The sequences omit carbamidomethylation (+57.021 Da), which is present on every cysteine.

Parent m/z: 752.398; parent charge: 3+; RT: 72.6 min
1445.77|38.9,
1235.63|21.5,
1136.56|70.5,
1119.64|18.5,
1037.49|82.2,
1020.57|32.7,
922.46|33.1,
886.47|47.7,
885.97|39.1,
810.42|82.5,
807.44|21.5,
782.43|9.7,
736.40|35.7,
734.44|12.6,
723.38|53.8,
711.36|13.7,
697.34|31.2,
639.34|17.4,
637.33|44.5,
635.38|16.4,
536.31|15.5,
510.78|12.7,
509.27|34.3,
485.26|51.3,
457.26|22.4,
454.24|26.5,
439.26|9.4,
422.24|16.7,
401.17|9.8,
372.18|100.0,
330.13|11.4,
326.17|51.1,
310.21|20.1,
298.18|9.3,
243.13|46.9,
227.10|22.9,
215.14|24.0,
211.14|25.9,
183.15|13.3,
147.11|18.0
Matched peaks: b3 (372.18) | b7 (810.42) | y9 (1037.49) | y10 (1136.56) | y13(2+) (723.38) | b4 (485.26) | internal PEV (326.17) | y16(2+) M+1 (886.47) | b2 (243.13) | y5 (637.33) | y16(2+) (885.97) | y13 (1445.77) | y6 (736.40) | y4 (509.27) | y8 (922.46) | b9 (1020.57) | internal IP (211.14) | a2 (215.14) | internal PE (227.10) | a4 (457.26) | y11 (1235.63) | y7 (807.44) | internal VPL (310.21) | b10 (1119.64) | y1 (147.11) | internal PLVVDD (639.34) | y3 (422.24) | internal PEVPLV (635.38) | internal PEVPL (536.31) | b6 (711.36) | internal IP-CO (183.15) | internal VDD (330.13) | internal VDDA (401.17) | a7 (782.43) | internal IPEV (439.26)
Plausible peptides: {"IEEIPEVPLVVDDAVQSFQK": 0.99}
Modified residues: none; Calculated mass: 2254.1733 Da; Observed mass: 2254.172 Da

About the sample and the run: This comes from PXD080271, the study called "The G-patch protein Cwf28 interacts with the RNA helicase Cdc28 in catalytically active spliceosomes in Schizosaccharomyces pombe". Sampled organism(s): Schizosaccharomyces pombe. Experimental condition: strain: h- cwf28-TAP::KanMX4; genotype: Cwf28 C-terminally TAP-tagged; material: tandem affinity purification eluate from cells; treatment: bait: Cwf28-TAP; medium: YE + 5S, 32 °C; extract: tandem affinity purification, tryptic digest. Protease for the digest: trypsin. MS2 spectra: HCD, acquired on LTQ Orbitrap Elite.